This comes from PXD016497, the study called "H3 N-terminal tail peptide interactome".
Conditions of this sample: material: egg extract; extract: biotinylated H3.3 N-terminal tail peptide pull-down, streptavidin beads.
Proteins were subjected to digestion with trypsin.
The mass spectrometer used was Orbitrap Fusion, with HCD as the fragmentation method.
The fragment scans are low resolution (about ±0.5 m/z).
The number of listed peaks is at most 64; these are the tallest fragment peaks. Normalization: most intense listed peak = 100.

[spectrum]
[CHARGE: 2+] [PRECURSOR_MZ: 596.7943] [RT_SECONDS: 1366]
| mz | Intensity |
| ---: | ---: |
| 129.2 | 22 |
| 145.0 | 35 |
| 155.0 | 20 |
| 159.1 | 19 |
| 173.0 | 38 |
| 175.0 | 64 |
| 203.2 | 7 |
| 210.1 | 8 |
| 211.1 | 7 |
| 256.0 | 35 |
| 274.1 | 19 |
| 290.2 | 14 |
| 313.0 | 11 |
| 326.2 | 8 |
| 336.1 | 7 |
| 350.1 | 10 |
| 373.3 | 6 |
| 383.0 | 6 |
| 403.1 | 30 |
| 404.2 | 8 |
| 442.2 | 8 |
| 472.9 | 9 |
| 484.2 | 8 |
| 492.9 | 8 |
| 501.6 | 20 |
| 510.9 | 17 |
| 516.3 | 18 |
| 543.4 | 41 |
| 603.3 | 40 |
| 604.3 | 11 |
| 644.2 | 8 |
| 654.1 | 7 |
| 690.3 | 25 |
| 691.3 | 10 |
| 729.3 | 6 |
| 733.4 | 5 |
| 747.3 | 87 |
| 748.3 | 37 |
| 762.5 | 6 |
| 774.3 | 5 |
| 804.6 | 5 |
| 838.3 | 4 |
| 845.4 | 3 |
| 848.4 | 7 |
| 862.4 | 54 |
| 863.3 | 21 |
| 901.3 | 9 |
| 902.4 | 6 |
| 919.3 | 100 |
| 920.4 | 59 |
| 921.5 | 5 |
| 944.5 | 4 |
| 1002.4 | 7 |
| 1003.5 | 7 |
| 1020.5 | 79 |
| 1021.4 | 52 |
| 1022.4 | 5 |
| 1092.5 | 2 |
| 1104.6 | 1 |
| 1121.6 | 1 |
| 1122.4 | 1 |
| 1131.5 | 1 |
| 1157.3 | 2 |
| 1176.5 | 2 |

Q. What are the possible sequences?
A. ATTGDGSSILDR [99%]

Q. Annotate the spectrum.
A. a2 (145.0) | b2-18 (155.0) | b2 (173.0) | y1 (175.0) | b3-18 (256.0) | b3 (274.1) | y2 (290.2) | b4-18 (313.0) | y3 (403.1) | y3+i (404.2) | y10^2 (510.9) | y4 (516.3) | y5 (603.3) | y5+i (604.3) | y6 (690.3) | y6+i (691.3) | y7-18 (729.3) | y7 (747.3) | y7+i (748.3) | y8-17 (845.4) | y8 (862.4) | y8+i (863.3) | y9-18 (901.3) | y9 (919.3) | y9+i (920.4) | y10-18 (1002.4) | y10-17 (1003.5) | y10 (1020.5) | y10+i (1021.4)

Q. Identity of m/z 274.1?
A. That peak, m/z 274.1, is b3: the first 3 residues (ATT), charge 1+.